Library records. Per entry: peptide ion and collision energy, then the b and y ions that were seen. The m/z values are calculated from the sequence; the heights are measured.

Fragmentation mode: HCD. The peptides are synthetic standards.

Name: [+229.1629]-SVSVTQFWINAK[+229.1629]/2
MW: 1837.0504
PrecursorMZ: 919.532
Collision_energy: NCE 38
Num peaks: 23
317.20 79 b1
376.28 69 y1
416.27 61 b2
447.31 55 y2
503.30 100 b3
504.30 11 y6²⁺
561.36 91 y3
602.37 55 b4
674.44 48 y4
703.42 42 b5
831.48 59 b6
860.52 40 y5
978.55 54 b7
1007.59 22 y6
1135.65 10 y7
1164.63 22 b8
1236.69 17 y8
1277.71 11 b9
1335.76 4 y9
1391.75 5 b10
1422.79 7 y10
1462.79 2 b11
1521.86 2 y11

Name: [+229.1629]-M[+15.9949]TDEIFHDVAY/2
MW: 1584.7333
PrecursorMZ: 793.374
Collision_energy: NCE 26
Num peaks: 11
560.27 11 b7²⁺
593.28 3 b3
604.27 6 y5
617.78 100 b8²⁺
667.32 60 b9²⁺
702.84 52 b10²⁺
722.32 4 b4
751.34 2 y6
835.41 11 b5
982.48 18 b6
1119.53 2 b7

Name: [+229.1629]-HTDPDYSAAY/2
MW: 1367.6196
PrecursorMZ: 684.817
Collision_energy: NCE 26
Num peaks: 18
182.08 29 y1
253.12 37 y2
324.16 5 y3
367.23 5 b1
398.20 44 b5²⁺
411.19 5 y4
468.28 5 b2
479.73 66 b6²⁺
523.24 100 b7²⁺
558.76 61 b8²⁺
583.30 61 b3
594.28 44 b9²⁺
786.33 5 y7
795.38 44 b5
958.45 27 b6
1045.48 22 b7
1116.52 32 b8
1187.55 12 b9

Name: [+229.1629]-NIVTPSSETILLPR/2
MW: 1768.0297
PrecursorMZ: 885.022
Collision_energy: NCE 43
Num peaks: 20
175.12 12 y1
272.17 26 y2
344.21 100 b1
385.26 6 y3
457.30 50 b2
498.34 5 y4
556.37 34 b3
611.42 4 y5
657.41 32 b4
712.47 10 y6
841.50 6 b6
928.53 4 b7
1015.58 1 y9
1057.57 4 b8
1112.63 13 y10
1158.62 4 b9
1213.68 5 y11
1271.70 1 b10
1312.75 6 y12
1425.83 2 y13

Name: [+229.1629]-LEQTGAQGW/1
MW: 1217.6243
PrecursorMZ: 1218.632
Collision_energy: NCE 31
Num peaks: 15
205.10 3 y1
262.12 1 y2
343.25 42 b1
390.18 4 y3
472.30 90 b2
518.24 1 y5
600.36 94 b3
619.28 3 y6
701.40 65 b4
747.34 3 y7
758.42 82 b5
829.46 100 b6
876.38 2 y8
957.52 94 b7
1014.54 39 b8

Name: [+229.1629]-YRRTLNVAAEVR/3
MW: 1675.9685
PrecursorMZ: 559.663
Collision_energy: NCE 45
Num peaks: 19
175.12 88 y1
274.19 100 y2
353.22 3 b3²⁺
393.23 4 b1
403.23 4 y3
460.29 3 b5²⁺
474.27 11 y4
517.31 14 b6²⁺
545.30 27 y5
549.33 5 b2
564.83 2 y10²⁺
566.84 8 b7²⁺
602.36 15 b8²⁺
637.88 8 b9²⁺
644.37 12 y6
702.40 13 b10²⁺
758.42 12 y7
871.50 6 y8
972.55 7 y9

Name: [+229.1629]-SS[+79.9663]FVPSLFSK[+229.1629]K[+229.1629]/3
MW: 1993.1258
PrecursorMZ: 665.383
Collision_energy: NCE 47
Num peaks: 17
317.20 79 b1
367.27 6 y2²⁺
376.28 93 y1
410.79 17 y3²⁺
484.20 11 b2
484.32 23 y4²⁺
540.86 15 y5²⁺
584.38 10 y6²⁺
632.91 100 y7²⁺
682.44 10 y8²⁺
730.34 18 b4
733.53 10 y2
820.57 36 y3
967.63 26 y4
1080.72 6 y5
1167.75 9 y6
1264.80 31 y7

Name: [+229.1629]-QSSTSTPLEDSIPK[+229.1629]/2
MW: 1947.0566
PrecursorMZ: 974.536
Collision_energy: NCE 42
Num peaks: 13
358.23 33 b1
376.28 22 y1
445.26 15 b2
473.33 100 y2
532.29 11 b3
586.41 2 y3
633.34 11 b4
673.44 4 y4
720.37 13 b5
788.47 1 y5
821.42 12 b6
1031.56 1 b8
1275.63 3 b10

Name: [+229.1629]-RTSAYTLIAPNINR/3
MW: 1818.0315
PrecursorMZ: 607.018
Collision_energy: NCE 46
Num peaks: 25
175.12 100 y1
193.64 4 b1²⁺
244.16 6 b2²⁺
287.68 14 b3²⁺
289.16 19 y2
307.17 10 y5²⁺
323.20 15 b4²⁺
386.27 16 b1
402.25 14 y3
404.73 30 b5²⁺
455.25 41 b6²⁺
511.80 21 b7²⁺
516.29 31 y4
568.34 10 b8²⁺
574.35 10 b3
613.34 68 y5
623.35 3 y11²⁺
645.39 21 b4
684.38 46 y6
797.46 24 y7
808.45 24 b5
909.50 26 b6
910.55 11 y8
1011.59 4 y9
1022.58 14 b7

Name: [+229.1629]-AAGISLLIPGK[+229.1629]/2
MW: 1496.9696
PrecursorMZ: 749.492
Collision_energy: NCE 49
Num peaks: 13
301.21 97 b1
372.24 59 b2
376.28 43 y1
429.27 100 b3
433.30 19 y2
530.35 100 y3
542.35 54 b4
629.38 95 b5
643.43 8 y4
742.47 40 b6
756.52 1 y5
855.55 18 b7
968.63 1 b8

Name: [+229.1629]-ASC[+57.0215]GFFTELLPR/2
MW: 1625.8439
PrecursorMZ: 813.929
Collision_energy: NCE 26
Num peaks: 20
175.12 15 y1
272.17 54 y2
301.21 62 b1
385.26 15 y3
388.24 23 b2
498.34 100 y4
548.27 23 b3
605.29 15 b4
728.43 8 y6
752.36 31 b5
875.50 23 y7
899.43 15 b6
1000.48 8 b7
1022.57 8 y8
1079.59 23 y9
1129.52 100 b8
1239.62 23 y10
1242.60 31 b9
1326.65 62 y11
1355.69 69 b10